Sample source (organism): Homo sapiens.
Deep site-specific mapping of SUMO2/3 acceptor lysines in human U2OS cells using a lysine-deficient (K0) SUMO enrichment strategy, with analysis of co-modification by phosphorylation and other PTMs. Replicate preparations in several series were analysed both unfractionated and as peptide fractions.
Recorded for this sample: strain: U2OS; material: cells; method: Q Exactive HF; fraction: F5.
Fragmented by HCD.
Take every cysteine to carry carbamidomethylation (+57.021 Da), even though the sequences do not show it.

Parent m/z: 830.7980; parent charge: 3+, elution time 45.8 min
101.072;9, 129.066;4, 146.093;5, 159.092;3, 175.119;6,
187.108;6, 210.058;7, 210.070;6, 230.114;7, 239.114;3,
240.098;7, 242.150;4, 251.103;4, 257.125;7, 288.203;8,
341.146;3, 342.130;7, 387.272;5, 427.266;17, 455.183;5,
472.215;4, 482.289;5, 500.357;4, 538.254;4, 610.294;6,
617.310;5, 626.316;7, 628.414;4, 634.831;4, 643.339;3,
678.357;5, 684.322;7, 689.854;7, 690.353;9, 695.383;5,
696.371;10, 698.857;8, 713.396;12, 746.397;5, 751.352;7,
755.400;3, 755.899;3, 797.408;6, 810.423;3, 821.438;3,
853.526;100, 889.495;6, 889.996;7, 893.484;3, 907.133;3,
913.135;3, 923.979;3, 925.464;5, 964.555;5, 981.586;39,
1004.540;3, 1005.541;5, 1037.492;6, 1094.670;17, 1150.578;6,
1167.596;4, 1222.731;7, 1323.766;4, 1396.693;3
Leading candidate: (ac)-TAEKLKPEDITQIQPQQLVLR
Confidence in the match: good
Mods: acetylation on the N-terminus
Chemical formula: C110H188N30O35
Backbone bonds with an ion: 11 of 20
Source protein: Integrin beta-1 (ITGB1, P05556)
Protein positions: 102-122
Precursor neutral mass: 2489.372 Da
Residues the ladder does not order: T1-K6, P7-I10, P15-Q16
Fragment annotation:
* 101.07 = Q immonium
* 175.12 = y1
* 187.11 = a2
* 230.11 = internal TQ
* 242.15 = internal QI
* 257.13 = internal QQ
* 288.20 = y2
* 342.13 = internal PED
* 387.27 = y3
* 427.27 = y7++
* 500.36 = y4
* 628.41 = y5
* 684.32 = internal PEDITQ
* 690.35 = b12-NH3++
* 853.53 = y7
* 889.50 = y15++
* 890.00 = y15++ isotope
* 964.56 = y8-NH3
* 981.59 = y8
* 1094.67 = y9
* 1222.73 = y10
* 1323.77 = y11